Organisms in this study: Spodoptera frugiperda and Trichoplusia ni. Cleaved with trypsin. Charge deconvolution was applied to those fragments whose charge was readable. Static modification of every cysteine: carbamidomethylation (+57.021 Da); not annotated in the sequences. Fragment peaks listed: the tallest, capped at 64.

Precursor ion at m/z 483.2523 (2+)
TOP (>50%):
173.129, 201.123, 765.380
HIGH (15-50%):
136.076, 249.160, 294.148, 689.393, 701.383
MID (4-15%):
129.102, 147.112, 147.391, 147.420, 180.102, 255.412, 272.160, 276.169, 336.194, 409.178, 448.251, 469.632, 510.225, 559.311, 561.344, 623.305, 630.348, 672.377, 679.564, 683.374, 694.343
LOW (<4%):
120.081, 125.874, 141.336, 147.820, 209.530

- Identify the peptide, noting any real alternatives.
  SLAALTDM(ox)K
Reliability: very high, 99%
Alternatives: none in contention

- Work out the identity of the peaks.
  129.10 [y1-H2O]; 147.11 [y1]; 173.13 [a2]; 201.12 [b2]; 272.16 [b3]; 294.15 [y2]; 409.18 [y3]; 510.23 [y4]; 559.31 [y5-CH4SO]; 623.31 [y5]; 630.35 [y6-CH4SO]; 694.34 [y6]; 701.38 [y7-CH4SO]; 765.38 [y7]